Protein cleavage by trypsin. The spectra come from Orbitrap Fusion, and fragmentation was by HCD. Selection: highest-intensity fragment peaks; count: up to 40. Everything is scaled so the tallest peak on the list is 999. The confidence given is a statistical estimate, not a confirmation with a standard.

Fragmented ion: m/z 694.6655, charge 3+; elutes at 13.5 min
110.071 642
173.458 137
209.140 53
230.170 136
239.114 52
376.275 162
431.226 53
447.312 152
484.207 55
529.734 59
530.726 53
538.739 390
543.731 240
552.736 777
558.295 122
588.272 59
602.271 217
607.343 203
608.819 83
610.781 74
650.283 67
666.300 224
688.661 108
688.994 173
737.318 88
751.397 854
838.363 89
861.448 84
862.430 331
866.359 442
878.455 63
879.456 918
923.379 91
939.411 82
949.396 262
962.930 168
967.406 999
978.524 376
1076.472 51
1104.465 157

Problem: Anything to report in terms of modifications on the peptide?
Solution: Yes - a TMT 6/10/11-plex tag on the N-terminus, carbamidomethylation on C3, carbamidomethylation on C12 and a TMT 6/10/11-plex tag on K14.

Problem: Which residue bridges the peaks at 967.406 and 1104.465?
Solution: Delta = 137.059; match: histidine (H) (residue mass 137.059).

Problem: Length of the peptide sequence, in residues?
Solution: It has 14 residues.

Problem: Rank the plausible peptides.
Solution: (tmt)-MEC(cam)SETHVQGSC(cam)AK(tmt)
Estimated confidence: 99%

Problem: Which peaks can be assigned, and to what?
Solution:
y1	376.28
y2	447.31
y3	607.34
y5	751.40
y6	879.46
y7	978.52
y8^2+	558.30
y9^2+	608.82
b3	650.28
b4	737.32
b5	866.36
b6	967.41
b7	1104.47
b7^2+	552.74
b8^2+	602.27
b9^2+	666.30
y6-H2O	861.45
y6-NH3	862.43
y6-H2O^2+	431.23
b6-H2O	949.40
b7-H2O^2+	543.73
a5	838.36
a6	939.41
a7	1076.47
p-H2O^3+	688.66
p-NH3^3+	688.99
internal-TH	239.11
Imm-H	110.07
whole tag	230.17